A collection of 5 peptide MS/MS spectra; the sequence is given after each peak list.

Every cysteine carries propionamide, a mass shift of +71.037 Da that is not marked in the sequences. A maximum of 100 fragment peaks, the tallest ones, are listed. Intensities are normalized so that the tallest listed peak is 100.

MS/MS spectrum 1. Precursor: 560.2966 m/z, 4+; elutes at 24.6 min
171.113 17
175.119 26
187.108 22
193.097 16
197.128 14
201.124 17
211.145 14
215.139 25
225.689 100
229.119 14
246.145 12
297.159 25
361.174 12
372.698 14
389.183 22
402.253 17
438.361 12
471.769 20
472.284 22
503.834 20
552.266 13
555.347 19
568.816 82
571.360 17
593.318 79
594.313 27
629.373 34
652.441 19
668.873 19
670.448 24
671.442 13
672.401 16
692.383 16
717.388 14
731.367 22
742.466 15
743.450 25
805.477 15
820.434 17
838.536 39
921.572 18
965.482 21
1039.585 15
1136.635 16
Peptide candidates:
#1 LDGYELPNSLPPHLVPPSHR, probability 90%
Fragment assignments:
175.119: y1
201.124: a2
229.119: b2
297.159: y5^2+
471.769: y8^2+
568.816: y10^2+
593.318: y5
668.873: y12^2+
692.383: y6
717.388: y13-NH3^2+
805.477: y7
1039.585: y9
1136.635: y10

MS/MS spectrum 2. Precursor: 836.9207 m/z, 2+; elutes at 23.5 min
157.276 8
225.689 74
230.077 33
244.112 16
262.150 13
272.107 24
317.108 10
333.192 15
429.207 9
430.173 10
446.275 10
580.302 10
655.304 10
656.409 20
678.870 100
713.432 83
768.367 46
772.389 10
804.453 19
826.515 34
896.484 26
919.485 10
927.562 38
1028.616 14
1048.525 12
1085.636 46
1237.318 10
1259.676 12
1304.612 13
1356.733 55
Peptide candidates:
#1 NDSPCGTTIGPILASR, probability 99%
Fragment assignments:
230.077: b2
244.112: PC-CO internal
262.150: y2
272.107: PC internal
317.108: b3
333.192: y3
430.173: PCGT internal
446.275: y4
656.409: y6
678.870: y13^2+
713.432: y7
826.515: y8
927.562: y9
1028.616: y10
1085.636: y11
1259.676: y12
1356.733: y13

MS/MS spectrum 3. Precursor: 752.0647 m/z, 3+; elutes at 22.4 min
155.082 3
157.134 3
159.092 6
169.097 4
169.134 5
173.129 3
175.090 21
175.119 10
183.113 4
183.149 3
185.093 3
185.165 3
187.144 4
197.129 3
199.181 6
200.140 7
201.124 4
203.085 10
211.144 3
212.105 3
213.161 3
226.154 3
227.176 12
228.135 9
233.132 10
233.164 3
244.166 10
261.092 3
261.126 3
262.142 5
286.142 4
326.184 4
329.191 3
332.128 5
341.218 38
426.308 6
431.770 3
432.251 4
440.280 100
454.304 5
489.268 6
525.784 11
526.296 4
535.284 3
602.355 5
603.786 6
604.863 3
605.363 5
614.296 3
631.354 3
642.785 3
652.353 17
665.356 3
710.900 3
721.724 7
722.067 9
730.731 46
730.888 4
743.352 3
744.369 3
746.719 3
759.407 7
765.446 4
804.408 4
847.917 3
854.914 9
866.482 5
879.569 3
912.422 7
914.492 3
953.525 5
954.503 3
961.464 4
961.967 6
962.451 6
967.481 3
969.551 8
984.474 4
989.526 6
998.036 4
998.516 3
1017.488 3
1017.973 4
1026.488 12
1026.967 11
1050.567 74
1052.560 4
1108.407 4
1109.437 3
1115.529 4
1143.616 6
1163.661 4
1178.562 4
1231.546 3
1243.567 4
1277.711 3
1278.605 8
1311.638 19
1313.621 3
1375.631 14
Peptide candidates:
#1 M(ox)IMATNRPDTLDPALLRPGR, probability 85%
Fragment assignments:
175.119: y1
197.129: b2-CH4SO
233.132: a2
261.126: b2
329.191: y3
431.770: y8-NH3^2+
440.280: y8^2+
604.863: y11^2+
614.296: b6-CH4SO
665.356: y18^3+
710.900: y13^2+
730.731: p-CH4SO^3+
954.503: b17-H2O^2+
1243.567: b11-NH3
1311.638: b12-CH4SO
1375.631: b12
Looks chimeric with: AMEVDERPTEQYSDIGGLDK (3+, m/z 751.68): b2 203.085, y2 262.142, b3 332.128, y5 489.268, y6 602.355, y8 804.408

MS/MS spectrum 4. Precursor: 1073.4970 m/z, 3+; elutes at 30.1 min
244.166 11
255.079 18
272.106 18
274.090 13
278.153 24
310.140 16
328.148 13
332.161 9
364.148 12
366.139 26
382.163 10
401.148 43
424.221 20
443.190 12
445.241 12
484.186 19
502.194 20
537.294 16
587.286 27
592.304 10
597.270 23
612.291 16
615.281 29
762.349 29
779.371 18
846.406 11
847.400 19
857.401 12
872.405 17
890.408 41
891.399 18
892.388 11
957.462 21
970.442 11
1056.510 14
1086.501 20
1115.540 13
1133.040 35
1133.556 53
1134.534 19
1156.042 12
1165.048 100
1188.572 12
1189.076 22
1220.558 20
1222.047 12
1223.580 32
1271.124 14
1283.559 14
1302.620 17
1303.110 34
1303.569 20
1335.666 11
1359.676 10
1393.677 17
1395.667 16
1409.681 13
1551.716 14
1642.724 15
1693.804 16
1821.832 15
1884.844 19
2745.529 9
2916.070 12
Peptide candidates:
#1 CPETLFQPSFIGM(ox)ESAGIHETTYNSIMK, probability 99%
Fragment assignments:
272.106: b2
278.153: y2
310.140: PET-H2O internal
328.148: PET internal
332.161: PSF internal
401.148: b3
445.241: PSFI internal
484.186: b4-H2O
502.194: b4
587.286: a5
592.304: y5
597.270: b5-H2O
612.291: y10^2+
615.281: b5
762.349: b6
872.405: b7-H2O
890.408: b7
957.462: y8
970.442: b8-NH3
1086.501: y9
1133.040: y21-CH4SO^2+
1156.042: y21-H2O^2+
1165.048: y21^2+
1220.558: y22-NH3^2+
1223.580: y10
1302.620: y23^2+
1393.677: y12
1409.681: y25^2+
1551.716: y14
1884.844: y17

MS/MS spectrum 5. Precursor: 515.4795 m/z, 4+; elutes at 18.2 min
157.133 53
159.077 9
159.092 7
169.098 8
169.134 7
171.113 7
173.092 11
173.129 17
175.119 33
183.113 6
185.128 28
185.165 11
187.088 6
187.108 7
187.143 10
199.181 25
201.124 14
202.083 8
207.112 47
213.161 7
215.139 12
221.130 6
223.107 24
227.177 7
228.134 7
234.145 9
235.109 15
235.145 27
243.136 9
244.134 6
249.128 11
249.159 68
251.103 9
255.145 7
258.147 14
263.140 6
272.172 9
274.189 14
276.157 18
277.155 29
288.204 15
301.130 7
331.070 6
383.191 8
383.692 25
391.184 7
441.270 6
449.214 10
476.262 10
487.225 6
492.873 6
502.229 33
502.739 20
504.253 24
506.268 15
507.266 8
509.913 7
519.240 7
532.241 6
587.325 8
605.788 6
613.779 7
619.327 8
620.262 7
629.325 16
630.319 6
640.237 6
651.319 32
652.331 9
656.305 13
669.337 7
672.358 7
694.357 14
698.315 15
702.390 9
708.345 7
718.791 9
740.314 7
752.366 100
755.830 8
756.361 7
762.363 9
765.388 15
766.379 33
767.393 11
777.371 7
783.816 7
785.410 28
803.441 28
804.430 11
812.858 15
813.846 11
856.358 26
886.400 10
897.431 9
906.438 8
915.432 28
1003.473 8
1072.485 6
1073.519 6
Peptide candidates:
#1 LAYSNDGEHWMVHQDEK, probability 99%
Fragment assignments:
157.133: a2
159.092: imm. W
185.128: b2
187.088: y3-H2O^2+
258.147: y2-H2O
276.157: y2
391.184: y3
519.240: y4
532.241: b5-NH3
656.305: y5
698.315: y11^2+
755.830: y12^2+
812.858: y13^2+
856.358: y14^2+
886.400: y7
1072.485: y8

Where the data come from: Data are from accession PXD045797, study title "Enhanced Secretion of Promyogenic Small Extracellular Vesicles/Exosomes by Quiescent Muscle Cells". Source organism: Mus musculus. Digested with trypsin. Spectra from Orbitrap Exploris 240, fragmentation method HCD.